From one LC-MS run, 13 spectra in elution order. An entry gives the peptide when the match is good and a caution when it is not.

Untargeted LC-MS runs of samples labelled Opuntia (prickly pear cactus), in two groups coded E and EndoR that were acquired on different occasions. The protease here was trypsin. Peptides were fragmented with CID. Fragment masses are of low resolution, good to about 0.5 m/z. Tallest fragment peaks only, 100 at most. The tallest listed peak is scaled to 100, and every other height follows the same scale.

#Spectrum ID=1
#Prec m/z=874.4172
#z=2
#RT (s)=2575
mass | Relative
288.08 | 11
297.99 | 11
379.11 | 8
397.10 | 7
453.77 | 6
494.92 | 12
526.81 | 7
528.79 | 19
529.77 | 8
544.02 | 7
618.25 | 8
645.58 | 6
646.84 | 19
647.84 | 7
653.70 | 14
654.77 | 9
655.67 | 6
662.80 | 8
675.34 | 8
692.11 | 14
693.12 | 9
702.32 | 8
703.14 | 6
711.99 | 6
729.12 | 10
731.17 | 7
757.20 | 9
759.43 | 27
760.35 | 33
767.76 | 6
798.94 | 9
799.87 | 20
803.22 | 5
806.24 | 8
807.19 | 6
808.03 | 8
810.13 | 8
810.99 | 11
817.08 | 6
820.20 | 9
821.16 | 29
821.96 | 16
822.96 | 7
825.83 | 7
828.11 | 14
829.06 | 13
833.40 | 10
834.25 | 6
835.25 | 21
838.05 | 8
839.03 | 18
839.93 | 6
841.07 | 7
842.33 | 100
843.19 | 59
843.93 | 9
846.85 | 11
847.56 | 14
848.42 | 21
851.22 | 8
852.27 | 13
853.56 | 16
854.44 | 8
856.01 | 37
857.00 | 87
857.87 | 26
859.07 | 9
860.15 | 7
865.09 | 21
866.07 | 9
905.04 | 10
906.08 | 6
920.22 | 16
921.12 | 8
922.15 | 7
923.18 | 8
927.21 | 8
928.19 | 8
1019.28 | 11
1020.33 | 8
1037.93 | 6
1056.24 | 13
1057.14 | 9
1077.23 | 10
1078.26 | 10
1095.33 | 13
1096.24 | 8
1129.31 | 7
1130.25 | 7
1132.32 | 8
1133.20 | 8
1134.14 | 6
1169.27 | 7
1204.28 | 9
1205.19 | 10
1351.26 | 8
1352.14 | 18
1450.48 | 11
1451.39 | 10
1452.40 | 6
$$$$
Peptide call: HC[Carbamidomethyl]VFGQVVEGM[Oxidation]DVVR
Confidence: 0.99
Fragment ions:
mz,ion
821.16,y7+
865.09,precursor-H2O++
920.22,y8+
692.11,y6+
828.11,b7+
1056.24,b9+
1095.33,b10-H2O+
297.99,b2+
1450.48,y13+
1019.28,y9+
1451.39,y13+ 13C
729.12,b6+
1204.28,y11+
1057.14,b9+ 13C
1096.24,b10-H2O+ 13C
810.13,b7-H2O+
927.21,b8+
1020.33,y9+ 13C
921.12,y8+ 13C
544.02,b4+
1129.31,y10-H2O+
397.10,b3+
711.99,b6-NH3+
803.22,y7-H2O+

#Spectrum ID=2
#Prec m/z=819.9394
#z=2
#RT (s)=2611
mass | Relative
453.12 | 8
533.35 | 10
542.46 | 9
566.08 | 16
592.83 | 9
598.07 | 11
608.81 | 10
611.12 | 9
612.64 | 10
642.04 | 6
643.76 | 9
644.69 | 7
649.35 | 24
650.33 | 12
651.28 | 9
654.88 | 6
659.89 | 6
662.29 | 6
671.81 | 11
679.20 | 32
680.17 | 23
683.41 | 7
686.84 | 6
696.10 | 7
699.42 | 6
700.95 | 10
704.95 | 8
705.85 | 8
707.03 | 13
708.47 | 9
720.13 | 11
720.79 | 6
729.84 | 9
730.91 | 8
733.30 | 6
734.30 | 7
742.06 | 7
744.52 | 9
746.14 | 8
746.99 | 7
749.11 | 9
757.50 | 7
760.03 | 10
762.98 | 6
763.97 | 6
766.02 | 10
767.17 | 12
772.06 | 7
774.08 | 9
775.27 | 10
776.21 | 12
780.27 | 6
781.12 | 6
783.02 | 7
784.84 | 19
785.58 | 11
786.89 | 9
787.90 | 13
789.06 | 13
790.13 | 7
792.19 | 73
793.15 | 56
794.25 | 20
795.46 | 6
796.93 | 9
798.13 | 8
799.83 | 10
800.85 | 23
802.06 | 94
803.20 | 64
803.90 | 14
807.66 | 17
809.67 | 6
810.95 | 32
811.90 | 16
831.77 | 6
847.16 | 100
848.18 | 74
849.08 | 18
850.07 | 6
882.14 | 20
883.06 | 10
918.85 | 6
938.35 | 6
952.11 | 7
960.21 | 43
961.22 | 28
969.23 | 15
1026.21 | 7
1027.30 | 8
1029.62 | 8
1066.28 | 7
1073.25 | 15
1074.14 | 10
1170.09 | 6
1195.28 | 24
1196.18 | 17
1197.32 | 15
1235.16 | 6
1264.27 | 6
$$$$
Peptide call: LLDSHLIPSASAAESK
Confidence: 0.90
Fragment ions:
mz,ion
847.16,y9+
792.19,b7+
960.21,y10+
679.20,b6+
810.95,precursor-H2O++
961.22,y10+ 13C
649.35,y13++
566.08,b5+
1073.25,y11+
1074.14,y11+ 13C
774.08,b7-H2O+

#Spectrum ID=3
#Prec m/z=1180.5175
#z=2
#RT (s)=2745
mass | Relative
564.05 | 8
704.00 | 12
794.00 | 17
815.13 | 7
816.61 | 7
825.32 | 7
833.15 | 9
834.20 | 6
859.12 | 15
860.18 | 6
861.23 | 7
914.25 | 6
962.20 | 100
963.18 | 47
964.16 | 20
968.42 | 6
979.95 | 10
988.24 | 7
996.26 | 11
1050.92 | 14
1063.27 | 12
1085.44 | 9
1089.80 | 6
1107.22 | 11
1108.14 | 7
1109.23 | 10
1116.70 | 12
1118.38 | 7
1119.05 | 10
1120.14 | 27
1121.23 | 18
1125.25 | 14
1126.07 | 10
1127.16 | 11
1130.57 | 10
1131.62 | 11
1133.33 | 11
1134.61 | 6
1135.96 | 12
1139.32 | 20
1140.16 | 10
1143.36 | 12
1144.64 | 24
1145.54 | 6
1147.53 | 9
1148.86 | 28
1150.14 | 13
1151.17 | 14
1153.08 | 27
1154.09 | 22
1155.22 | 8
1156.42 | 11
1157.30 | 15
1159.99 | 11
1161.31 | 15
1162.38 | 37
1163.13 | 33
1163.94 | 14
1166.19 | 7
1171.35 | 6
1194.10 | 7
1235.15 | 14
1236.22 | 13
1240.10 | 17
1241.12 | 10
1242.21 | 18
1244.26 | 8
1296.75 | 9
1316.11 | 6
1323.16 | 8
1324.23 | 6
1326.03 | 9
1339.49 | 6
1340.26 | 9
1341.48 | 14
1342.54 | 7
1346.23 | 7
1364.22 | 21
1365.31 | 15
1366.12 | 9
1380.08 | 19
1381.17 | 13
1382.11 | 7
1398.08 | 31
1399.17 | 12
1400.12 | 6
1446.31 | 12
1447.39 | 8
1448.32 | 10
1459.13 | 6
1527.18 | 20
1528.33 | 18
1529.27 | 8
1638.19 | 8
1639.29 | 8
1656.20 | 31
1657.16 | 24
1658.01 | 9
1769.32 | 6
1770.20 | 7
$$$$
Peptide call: M[Oxidation]LSDGAIEYEDGTPATESQMAK
Confidence: 0.99
Fragment ions:
mz,ion
962.20,y9+
963.18,y9+ 13C
1398.08,b13+
1120.14,y11+
1364.22,y13+
1527.18,y14+
1121.23,y11+ 13C
1528.33,y14+ 13C
794.00,y7+
1240.10,b11+
1365.31,y13+ 13C
1125.25,b10+
1235.15,y12+
1236.22,y12+ 13C
1399.17,b13+ 13C
704.00,b7+
1063.27,y10+
1107.22,b10-H2O+
996.26,b9+
1241.12,b11+ 13C
1126.07,b10+ 13C
833.15,b8+
564.05,y5+
1770.20,y16+ 13C
1346.23,y13-H2O+
815.13,b8-H2O+
1108.14,b10-H2O+ 13C
1171.35,precursor-H2O++
1769.32,y16+

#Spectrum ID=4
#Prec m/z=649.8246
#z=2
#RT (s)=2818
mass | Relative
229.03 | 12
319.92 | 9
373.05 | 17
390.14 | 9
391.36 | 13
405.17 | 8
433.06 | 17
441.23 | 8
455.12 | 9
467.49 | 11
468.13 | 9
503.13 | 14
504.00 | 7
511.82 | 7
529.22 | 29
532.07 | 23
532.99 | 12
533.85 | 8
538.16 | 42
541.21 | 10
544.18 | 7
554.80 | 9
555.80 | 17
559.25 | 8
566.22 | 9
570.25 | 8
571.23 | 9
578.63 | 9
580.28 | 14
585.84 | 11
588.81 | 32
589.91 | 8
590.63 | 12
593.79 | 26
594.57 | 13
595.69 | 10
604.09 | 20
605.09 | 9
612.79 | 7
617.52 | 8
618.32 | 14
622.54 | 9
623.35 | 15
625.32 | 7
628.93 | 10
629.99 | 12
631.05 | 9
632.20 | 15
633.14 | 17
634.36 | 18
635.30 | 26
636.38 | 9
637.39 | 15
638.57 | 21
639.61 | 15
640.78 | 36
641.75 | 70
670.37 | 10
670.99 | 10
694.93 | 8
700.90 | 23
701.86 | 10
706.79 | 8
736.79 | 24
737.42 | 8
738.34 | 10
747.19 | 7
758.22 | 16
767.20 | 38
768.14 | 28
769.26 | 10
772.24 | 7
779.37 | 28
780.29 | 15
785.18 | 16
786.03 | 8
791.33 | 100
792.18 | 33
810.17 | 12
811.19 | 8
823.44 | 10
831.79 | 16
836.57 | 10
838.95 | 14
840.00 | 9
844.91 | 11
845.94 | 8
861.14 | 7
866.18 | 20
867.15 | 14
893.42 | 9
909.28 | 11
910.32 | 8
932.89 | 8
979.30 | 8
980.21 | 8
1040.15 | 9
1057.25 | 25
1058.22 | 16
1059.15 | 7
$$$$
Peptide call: M[Oxidation]GDIVYTLTNR
Confidence: 0.99
Fragment ions:
mz,ion
641.75,precursor-NH3++
767.20,y6+
640.78,precursor-H2O++
532.07,b5+
866.18,y7+
604.09,y5+
433.06,b4+
503.13,y4+
867.15,y7+ 13C
909.28,b8+
319.92,b3+
390.14,y3+
605.09,y5+ 13C
979.30,y8+
694.93,b6+

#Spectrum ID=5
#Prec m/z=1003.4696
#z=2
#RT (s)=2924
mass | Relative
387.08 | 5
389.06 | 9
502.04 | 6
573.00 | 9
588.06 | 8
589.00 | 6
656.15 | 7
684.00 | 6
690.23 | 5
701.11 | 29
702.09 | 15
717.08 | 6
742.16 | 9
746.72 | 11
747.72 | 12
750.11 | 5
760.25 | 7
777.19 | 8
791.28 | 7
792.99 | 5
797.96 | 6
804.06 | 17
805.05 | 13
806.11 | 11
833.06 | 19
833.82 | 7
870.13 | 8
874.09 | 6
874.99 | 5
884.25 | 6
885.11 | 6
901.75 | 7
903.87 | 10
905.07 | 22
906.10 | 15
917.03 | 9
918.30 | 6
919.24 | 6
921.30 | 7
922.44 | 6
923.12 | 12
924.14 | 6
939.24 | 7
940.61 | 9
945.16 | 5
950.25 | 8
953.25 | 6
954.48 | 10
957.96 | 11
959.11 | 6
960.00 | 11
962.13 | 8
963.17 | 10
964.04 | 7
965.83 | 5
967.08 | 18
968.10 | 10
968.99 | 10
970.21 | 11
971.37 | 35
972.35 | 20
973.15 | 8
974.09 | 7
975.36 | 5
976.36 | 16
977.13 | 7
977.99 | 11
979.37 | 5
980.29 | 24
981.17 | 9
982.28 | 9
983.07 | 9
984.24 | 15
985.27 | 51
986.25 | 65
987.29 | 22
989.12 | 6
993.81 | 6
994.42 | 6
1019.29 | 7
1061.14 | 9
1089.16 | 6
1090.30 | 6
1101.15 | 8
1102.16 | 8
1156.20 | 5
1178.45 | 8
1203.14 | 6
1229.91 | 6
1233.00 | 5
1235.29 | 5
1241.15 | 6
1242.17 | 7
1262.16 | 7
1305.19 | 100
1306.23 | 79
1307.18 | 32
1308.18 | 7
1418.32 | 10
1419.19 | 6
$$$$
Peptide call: AQDC[Carbamidomethyl]LLPM[Oxidation]GVTSENVAER
Confidence: 0.99
Fragment ions:
mz,ion
1305.19,y12+
1306.23,y12+ 13C
985.27,b9-NH3+
701.11,b6+
905.07,y8+
804.06,y7+
702.09,b6+ 13C
984.24,b9-H2O+
906.10,y8+ 13C
1418.32,b13+ or y13+
903.87,y16++
1061.14,y10+
917.03,a8+
1101.15,b10+
717.08,y6+
797.96,b7+
684.00,b6-NH3+
945.16,b8+

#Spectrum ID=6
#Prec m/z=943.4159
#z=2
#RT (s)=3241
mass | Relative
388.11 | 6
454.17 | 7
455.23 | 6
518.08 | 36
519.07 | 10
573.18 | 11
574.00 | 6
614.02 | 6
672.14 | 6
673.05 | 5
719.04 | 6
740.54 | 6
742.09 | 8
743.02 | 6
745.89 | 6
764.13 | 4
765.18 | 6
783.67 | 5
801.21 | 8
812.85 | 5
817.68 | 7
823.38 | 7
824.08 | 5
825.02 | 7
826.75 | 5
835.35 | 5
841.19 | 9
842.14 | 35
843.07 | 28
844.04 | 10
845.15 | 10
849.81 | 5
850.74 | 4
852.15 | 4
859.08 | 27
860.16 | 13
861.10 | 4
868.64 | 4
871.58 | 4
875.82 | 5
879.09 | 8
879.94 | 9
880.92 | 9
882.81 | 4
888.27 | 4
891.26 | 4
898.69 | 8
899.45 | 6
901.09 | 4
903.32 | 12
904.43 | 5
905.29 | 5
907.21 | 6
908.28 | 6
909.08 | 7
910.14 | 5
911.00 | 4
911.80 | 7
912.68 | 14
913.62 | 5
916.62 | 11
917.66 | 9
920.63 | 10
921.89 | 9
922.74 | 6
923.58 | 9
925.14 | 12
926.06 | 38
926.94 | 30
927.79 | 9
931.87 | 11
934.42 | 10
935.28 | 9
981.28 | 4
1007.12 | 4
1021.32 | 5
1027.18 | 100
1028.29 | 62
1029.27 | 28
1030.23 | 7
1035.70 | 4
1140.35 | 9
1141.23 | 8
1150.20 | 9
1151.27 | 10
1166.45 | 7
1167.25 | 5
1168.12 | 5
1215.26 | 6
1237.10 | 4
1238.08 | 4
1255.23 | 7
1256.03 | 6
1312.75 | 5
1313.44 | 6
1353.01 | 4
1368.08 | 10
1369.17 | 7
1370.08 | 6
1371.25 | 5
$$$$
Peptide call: SIYNQLC[Carbamidomethyl]QDDMPM[Oxidation]VR
Confidence: 0.85
Runners-up: SIYNQLC[Carbamidomethyl]QDDM[Oxidation]PMVR (0.05)
The site of the modification is ambiguous.
Fragment ions (top candidate):
mz,ion
518.08,y4+
934.42,precursor-H2O++
519.07,y4+ 13C

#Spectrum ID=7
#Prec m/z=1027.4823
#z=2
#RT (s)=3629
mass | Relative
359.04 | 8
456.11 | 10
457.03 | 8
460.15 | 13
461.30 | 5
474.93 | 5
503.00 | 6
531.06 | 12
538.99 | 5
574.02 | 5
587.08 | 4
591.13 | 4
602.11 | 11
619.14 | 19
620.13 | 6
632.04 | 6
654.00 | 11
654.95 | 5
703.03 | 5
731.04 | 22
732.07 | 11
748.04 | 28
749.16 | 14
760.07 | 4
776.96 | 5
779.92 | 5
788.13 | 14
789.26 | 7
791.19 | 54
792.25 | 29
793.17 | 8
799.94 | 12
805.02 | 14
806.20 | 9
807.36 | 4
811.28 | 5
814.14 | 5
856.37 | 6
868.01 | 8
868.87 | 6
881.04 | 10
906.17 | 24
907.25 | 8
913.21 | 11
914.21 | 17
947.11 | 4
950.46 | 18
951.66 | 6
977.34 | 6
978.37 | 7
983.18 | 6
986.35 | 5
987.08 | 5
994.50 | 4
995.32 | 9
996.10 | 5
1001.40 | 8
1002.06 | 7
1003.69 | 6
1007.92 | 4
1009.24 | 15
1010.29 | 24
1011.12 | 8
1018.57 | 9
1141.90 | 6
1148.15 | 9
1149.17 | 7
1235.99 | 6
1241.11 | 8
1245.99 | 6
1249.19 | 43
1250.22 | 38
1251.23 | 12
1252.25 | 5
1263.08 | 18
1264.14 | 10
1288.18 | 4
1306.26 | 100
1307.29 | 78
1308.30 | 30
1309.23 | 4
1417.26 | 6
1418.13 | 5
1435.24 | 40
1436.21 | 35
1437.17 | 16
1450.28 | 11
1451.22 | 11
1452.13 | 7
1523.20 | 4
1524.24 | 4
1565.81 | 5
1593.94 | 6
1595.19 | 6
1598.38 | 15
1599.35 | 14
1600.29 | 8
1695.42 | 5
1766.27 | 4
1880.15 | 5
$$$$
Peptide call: VENLYEGPMDDPYATAIR
Confidence: 0.99
Fragment ions:
mz,ion
1306.26,y12+
1307.29,y12+ 13C
791.19,y7+
1249.19,y11+
1435.24,y13+
1250.22,y11+ 13C
1436.21,y13+ 13C
792.25,y7+ 13C
748.04,b6+
906.17,y8+
731.04,b6-NH3+
619.14,b5+
1263.08,b11+
1598.38,y14+
805.02,b7+
788.13,b7-NH3+
749.16,b6+ 13C
1599.35,y14+ 13C
460.15,y4+
799.94,y14++
531.06,y5+
602.11,b5-NH3+
913.21,y16++
732.07,b6-NH3+ 13C
654.00,y12++
1264.14,b11+ 13C
456.11,b4+
1148.15,b10+
806.20,b7+ 13C
359.04,y3+
907.25,y8+ 13C
789.26,b7-NH3+ 13C
1149.17,b10+ 13C
1417.26,y13-H2O+
620.13,b5+ 13C
1418.13,y13-H2O+ 13C
461.30,y4+ 13C
776.96,a7+
1695.42,b15+
1766.27,b16+
1524.24,b13+ 13C
1288.18,y12-H2O+
1523.20,b13+
591.13,a5+

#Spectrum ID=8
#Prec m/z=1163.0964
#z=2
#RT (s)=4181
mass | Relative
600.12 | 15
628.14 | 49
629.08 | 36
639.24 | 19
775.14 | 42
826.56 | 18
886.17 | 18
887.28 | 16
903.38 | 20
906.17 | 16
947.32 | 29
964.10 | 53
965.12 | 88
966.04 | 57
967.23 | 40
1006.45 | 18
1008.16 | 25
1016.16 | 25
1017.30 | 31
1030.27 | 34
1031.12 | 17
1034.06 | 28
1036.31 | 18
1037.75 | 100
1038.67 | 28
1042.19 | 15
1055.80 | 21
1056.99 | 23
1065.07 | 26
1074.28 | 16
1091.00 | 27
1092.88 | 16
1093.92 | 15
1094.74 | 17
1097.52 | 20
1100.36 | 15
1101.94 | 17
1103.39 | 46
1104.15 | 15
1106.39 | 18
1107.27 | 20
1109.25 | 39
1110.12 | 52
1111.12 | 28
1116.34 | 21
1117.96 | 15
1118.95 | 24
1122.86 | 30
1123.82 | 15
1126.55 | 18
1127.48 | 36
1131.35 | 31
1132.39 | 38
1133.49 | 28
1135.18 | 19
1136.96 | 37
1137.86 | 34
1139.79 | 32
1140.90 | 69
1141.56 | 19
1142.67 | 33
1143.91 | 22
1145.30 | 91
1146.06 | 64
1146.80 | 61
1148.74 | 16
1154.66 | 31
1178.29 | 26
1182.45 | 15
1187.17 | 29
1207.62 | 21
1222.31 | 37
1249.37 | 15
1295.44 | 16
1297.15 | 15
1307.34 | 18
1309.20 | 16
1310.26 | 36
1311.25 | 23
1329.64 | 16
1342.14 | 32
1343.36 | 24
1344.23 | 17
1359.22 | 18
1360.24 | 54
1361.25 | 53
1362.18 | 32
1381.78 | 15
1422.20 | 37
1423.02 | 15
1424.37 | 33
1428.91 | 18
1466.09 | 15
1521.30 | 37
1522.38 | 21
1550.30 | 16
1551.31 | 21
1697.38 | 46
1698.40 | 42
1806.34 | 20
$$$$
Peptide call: KDLYGNIVLSGGTTMFPGIADR
Confidence: 0.90
Fragment ions:
mz,ion
628.14,y6+
1103.39,b10+
775.14,y7+
1222.31,y12+
903.38,b8+ or y18++
886.17,b8-NH3+
906.17,y8+

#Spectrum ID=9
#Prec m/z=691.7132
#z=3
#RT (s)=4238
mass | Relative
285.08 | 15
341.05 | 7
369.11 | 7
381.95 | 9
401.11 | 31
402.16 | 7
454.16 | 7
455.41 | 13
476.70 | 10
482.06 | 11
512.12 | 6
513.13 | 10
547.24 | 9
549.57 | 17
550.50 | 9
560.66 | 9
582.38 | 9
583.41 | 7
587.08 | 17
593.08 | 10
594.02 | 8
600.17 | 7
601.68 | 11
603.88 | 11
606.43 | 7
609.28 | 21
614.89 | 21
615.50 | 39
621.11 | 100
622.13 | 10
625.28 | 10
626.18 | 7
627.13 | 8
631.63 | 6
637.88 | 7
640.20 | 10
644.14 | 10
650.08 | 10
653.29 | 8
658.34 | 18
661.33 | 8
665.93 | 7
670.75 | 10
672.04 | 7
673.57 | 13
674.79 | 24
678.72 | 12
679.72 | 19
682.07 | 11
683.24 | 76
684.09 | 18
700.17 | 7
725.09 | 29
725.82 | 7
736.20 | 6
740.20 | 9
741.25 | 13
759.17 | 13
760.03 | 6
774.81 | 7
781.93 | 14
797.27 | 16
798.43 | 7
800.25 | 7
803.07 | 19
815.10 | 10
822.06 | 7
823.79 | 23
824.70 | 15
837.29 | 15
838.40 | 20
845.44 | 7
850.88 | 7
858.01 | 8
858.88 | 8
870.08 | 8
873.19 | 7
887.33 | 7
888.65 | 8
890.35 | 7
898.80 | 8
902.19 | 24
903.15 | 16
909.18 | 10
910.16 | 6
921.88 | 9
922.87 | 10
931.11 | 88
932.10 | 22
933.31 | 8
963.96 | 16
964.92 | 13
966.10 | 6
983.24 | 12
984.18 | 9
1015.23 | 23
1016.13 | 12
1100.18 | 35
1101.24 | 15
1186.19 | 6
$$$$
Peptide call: VIPGLLGGSADLASSNM[Oxidation]TLLK
Confidence: 0.70
Runners-up: VLPGLLGGSADLASSNM[Oxidation]TLLK (0.25)
These differ only by I and L, which have the same mass.
Fragment ions (top candidate):
mz,ion
621.11,y5+
931.11,y19++
963.96,b20++
741.25,y15++
455.41,y8++
622.13,y5+ 13C
547.24,y10++ or b12++

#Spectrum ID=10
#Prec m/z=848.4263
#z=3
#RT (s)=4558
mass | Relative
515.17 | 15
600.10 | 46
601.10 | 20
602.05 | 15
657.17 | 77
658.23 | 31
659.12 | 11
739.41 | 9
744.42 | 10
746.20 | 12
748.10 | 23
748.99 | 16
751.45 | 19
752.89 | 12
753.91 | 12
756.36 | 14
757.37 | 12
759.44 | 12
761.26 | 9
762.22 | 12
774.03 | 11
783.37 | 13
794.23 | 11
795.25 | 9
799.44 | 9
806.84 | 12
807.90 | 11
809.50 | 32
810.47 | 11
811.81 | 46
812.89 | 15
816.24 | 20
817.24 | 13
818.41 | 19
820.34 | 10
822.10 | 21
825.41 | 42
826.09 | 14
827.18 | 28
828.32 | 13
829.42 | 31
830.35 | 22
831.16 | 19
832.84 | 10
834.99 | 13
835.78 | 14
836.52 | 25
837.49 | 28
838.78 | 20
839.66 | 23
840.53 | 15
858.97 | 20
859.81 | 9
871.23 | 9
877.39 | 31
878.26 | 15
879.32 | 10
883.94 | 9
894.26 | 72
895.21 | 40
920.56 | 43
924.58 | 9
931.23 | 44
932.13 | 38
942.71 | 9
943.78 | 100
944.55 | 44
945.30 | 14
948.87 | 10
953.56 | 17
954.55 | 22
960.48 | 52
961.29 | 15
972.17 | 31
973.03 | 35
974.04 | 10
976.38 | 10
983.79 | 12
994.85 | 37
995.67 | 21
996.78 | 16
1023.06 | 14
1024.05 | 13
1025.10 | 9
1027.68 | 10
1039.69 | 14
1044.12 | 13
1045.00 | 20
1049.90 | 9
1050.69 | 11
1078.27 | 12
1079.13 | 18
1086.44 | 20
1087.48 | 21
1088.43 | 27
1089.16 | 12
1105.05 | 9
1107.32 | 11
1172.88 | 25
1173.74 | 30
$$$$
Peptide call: APSM[Oxidation]PFTPGMEAVGEVVAVGPGLTGR
Confidence: 0.40
Runners-up: APSMPFTPGM[Oxidation]EAVGEVVAVGPGLTGR (0.20)
The site of the modification is ambiguous.
Fragment ions (top candidate):
mz,ion
943.78,b19++
657.17,y7+
894.26,b18++
600.10,y6+
809.50,b16++
658.23,y7+ 13C
972.17,b20++
827.18,y9+ or b8-H2O+
748.10,b7+
601.10,y6+ 13C
858.97,b17++
948.87,y20++

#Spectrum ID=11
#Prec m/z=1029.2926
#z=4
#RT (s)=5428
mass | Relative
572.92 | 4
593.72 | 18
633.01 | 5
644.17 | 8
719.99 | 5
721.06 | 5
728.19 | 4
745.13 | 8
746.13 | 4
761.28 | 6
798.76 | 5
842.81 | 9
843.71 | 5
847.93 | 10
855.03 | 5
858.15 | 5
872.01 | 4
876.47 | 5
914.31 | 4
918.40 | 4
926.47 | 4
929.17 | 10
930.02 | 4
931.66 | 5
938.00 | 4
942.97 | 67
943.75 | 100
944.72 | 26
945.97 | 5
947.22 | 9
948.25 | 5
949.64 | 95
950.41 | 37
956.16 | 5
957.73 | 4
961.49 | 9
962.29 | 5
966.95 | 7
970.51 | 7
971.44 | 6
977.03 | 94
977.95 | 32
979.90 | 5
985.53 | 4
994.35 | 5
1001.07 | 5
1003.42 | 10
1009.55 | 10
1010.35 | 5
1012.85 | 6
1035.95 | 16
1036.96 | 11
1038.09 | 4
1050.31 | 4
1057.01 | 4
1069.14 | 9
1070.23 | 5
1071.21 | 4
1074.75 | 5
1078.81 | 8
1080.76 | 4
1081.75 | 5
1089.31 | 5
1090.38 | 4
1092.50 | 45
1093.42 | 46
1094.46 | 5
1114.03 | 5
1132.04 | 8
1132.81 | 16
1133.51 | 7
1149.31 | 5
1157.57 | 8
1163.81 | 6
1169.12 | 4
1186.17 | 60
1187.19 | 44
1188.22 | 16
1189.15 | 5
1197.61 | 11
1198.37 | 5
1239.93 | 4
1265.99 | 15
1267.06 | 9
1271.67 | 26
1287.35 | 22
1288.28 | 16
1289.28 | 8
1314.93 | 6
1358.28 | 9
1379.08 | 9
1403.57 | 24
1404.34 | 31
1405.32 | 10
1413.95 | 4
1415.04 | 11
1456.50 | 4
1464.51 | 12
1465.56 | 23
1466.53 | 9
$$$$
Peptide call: MGIPVEEVDVPVVGGHAGITILPLFSQATPAANLSEEDLK
Confidence: 0.99
Fragment ions:
mz,ion
1186.17,y22++ or y11+
1092.50,b22++
1271.67,y37+++ or b25++
1403.57,b14-H2O+
1287.35,y12+
593.72,y11++
1288.28,y12+ 13C
1035.95,b21++
1464.51,b29++
1197.61,b24++
929.17,y8-H2O+ or b19++
947.22,y8+
1379.08,b27++
1358.28,y13+
1069.14,b10+
1078.81,y20++
644.17,y12++
1132.04,b23-H2O++
719.99,y6+
1070.23,b10+ 13C
948.25,y8+ 13C
1089.31,y10+
633.01,y5+

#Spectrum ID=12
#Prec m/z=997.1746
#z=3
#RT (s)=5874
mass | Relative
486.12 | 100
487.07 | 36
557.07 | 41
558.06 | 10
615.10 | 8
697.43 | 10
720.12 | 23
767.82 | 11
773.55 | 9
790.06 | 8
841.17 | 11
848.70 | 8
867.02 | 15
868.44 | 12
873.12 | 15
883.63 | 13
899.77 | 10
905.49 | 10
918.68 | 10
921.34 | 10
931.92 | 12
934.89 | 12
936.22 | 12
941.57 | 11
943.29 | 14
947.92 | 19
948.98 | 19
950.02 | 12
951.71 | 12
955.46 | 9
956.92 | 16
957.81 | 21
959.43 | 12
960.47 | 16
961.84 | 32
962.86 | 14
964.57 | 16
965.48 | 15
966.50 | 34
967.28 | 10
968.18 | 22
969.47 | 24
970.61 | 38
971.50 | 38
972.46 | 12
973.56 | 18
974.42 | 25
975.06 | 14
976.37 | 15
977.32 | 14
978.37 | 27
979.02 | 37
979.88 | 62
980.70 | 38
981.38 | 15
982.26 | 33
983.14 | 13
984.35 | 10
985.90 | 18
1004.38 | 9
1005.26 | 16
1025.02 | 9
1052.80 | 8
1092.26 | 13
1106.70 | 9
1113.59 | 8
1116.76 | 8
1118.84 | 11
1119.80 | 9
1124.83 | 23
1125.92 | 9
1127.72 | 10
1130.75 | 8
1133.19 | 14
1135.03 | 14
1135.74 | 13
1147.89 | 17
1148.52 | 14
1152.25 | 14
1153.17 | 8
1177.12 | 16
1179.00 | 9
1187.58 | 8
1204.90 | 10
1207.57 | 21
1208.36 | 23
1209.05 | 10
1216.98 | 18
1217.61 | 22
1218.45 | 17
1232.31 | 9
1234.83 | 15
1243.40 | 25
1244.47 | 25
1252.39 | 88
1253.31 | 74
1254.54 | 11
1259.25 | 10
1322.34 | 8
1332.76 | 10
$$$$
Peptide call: TLSSTAQTTIEIDSLFEGIDFYAPITR
Confidence: 0.90
Fragment ions:
mz,ion
486.12,y4+
1252.39,b23++
557.07,y5+
487.07,y4+ 13C
982.26,y8+
720.12,y6+
947.92,b18++
1216.98,b22++
1152.25,y10+
983.14,y8+ 13C
558.06,y5+ 13C
1004.38,b10+ or b19++
790.06,b8+
1153.17,y10+ 13C

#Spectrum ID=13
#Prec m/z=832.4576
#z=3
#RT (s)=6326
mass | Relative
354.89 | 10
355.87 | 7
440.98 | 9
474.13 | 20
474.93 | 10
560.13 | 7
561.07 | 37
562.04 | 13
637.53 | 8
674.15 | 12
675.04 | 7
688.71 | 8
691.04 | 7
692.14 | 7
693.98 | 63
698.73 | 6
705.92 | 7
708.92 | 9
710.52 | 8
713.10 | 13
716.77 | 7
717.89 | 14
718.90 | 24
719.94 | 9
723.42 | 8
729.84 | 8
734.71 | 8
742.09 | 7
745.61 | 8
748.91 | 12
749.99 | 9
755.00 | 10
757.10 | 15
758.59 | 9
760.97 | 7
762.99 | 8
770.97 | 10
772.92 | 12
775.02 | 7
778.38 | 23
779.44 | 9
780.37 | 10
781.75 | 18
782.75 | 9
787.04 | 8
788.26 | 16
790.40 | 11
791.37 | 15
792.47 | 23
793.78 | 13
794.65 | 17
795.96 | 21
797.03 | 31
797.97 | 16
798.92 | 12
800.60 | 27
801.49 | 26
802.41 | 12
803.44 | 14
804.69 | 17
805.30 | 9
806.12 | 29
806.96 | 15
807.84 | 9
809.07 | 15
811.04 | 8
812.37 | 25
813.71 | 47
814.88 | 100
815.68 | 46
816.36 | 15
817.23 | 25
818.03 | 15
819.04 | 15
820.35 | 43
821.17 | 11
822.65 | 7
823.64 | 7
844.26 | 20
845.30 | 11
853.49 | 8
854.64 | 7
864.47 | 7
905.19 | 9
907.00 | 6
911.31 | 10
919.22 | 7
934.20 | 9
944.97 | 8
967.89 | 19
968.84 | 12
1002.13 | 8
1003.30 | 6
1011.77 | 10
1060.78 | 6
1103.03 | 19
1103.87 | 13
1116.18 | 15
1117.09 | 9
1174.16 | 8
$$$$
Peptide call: YAVSSLAVAAAVAVYGSAGLISAIDR
Confidence: 0.90
Fragment ions:
mz,ion
561.07,y5+
817.23,y17++ or b18-H2O++
718.90,b15++
474.13,y4+
844.26,y8+ or b9-H2O+
967.89,b21++
781.75,y16++ or b17-H2O++
791.37,b8+ or b17++
562.04,y5+ 13C
674.15,y6+ or b7-H2O+
911.31,b20++
692.14,b7+